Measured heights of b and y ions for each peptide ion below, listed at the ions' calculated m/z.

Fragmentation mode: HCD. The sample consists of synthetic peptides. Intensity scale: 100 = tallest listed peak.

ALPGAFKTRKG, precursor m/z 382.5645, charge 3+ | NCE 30
185.128;11 b2
204.134;2 y2
295.193;2 y5^2+
360.235;2 y3
368.727;6 y6^2+
404.245;10 y7^2+
432.756;41 y8^2+
461.283;16 y4
481.283;100 y9^2+
589.378;15 y5
736.446;12 y6
807.484;6 y7
864.505;16 y8

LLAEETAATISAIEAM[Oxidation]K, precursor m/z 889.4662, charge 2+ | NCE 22
147.113;6 y1
227.175;24 b2
294.148;9 y2
298.213;15 b3
365.185;24 y3
427.255;18 b4
494.228;58 y4
556.298;27 b5
607.312;21 y5
657.345;21 b6
678.349;30 y6
728.383;36 b7
740.864;9 y14^2+
765.381;100 y7
776.382;18 y15^2+
799.420;36 b8
832.924;3 y16^2+
878.465;48 y8
900.467;18 b9
979.513;76 y9
1013.551;12 b10
1050.550;82 y10
1100.583;9 b11
1121.587;45 y11
1222.635;36 y12
1284.705;9 b13
1351.677;24 y13
1413.747;3 b14
1480.720;9 y14
1551.757;12 y15

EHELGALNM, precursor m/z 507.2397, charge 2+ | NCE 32
150.058;36 y1
264.101;23 y2
267.109;26 b2
396.151;34 b3
509.235;12 b4
566.257;20 b5
637.294;100 b6
750.378;27 b7
864.421;7 b8

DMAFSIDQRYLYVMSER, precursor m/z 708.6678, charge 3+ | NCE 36
175.119;30 y1
247.075;57 b2
318.112;21 b3
391.194;4 y3
522.234;10 y4
621.302;6 y5
672.840;100 y10^2+
730.354;12 y11^2+
784.366;18 y6
786.896;10 y12^2+
830.412;49 y13^2+
897.450;4 y7
903.946;43 y14^2+
939.464;49 y15^2+
1060.513;14 y8

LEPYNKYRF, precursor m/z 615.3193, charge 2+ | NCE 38
243.134;21 b2
322.187;11 y2
364.198;8 y5^2+
445.730;13 y6^2+
485.251;33 y3
494.256;51 y7^2+
613.346;30 y4
727.389;83 y5
890.452;82 y6
987.505;100 y7

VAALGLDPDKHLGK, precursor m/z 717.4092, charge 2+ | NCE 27
147.113;11 y1
171.113;31 b2
204.134;34 y2
242.150;85 b3
317.218;19 y3
355.234;17 b4
412.255;18 b5
454.277;18 y4
511.785;4 y9^2+
525.340;11 b6
540.296;19 y10^2+
559.304;10 b11^2+
582.372;20 y5
596.838;48 y11^2+
615.846;19 b12^2+
632.356;64 y12^2+
640.366;31 b7
644.356;14 b13^2+
667.875;23 y13^2+
794.452;100 y7
852.446;6 b9
909.479;41 y8
980.541;4 b10
1022.563;18 y9
1079.584;80 y10
1117.600;7 b11
1192.668;16 y11
1230.684;19 b12
1263.706;6 y12

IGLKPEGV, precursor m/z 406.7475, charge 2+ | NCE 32
118.086;19 y1
171.113;8 b2
175.108;6 y2
304.150;4 y3
348.208;4 b7^2+
401.203;100 y4
529.298;19 y5
638.387;2 b6
642.382;6 y6
695.409;4 b7
699.404;38 y7

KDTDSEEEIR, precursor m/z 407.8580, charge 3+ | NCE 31
173.092;4 b3^2+
175.119;81 y1
244.129;17 b2
288.203;76 y2
345.177;11 b3
417.246;74 y3
460.204;35 b4
546.288;100 y4
547.236;15 b5
675.331;10 y5
676.278;14 b6
805.321;4 b7

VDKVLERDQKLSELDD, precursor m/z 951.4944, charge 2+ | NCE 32
215.103;8 b2
343.198;50 b3
442.266;100 b4
555.350;27 b5
609.802;4 y10^2+
684.393;15 b6
730.865;17 y12^2+
780.399;19 y13^2+
844.447;46 y14^2+
901.960;10 y15^2+
1218.596;59 y10
1347.639;62 y11
1460.723;73 y12
1559.791;14 y13

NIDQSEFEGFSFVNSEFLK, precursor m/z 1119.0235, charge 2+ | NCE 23
228.134;25 b2
471.220;25 b4
687.294;25 b6
737.383;62 y6
834.363;38 b7
836.451;25 y7
947.947;38 y16^2+
963.405;62 b8
983.520;25 y8
1005.460;50 y17^2+
1070.552;62 y9
1167.495;38 b10
1217.620;25 y10
1274.642;100 y11
1403.684;50 y12
1550.753;25 y13

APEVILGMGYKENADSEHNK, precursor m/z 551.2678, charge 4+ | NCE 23
147.113;4 y1
169.097;35 b2
261.156;9 y2
298.140;22 b3
307.648;17 y5^2+
365.162;9 y6^2+
397.208;17 b4
398.215;13 y3
464.544;9 y12^3+
508.225;9 y13^3+
510.292;30 b5
527.232;35 y14^3+
564.926;35 y15^3+
586.271;4 y10^2+
602.621;48 y16^3+
614.289;22 y5
623.376;9 b6
635.644;26 y17^3+
667.802;9 y11^2+
678.658;43 y18^3+
680.398;22 b7
696.313;65 y12^2+
701.855;9 b13^2+
711.009;35 y19^3+
729.316;13 y6
761.833;22 y13^2+
790.344;100 y14^2+
794.887;9 b15^2+
846.886;52 y15^2+
903.428;17 y16^2+

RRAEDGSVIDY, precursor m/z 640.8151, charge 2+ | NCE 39
182.081;26 y1
297.108;19 y2
313.210;3 b2
314.662;100 b5^2+
343.172;9 b6^2+
384.247;2 b3
386.688;68 b7^2+
436.223;38 b8^2+
492.765;14 b9^2+
513.289;3 b4
550.278;38 b10^2+
628.316;6 b5
685.338;2 b6
772.370;4 b7
871.438;7 b8

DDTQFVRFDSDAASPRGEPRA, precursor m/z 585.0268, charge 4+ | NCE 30
231.061;22 b2
332.109;7 b3
343.209;34 y3
435.233;2 y8^2+
460.167;2 b4
470.752;6 y9^2+
506.270;29 y10^2+
544.601;30 y15^3+
563.784;7 y11^2+
577.624;41 y16^3+
607.300;22 y12^2+
626.647;100 y17^3+
664.813;7 y13^2+
669.333;65 y18^3+
703.015;60 y19^3+
738.347;7 y14^2+
741.358;5 y20^3+
750.017;2 b20^3+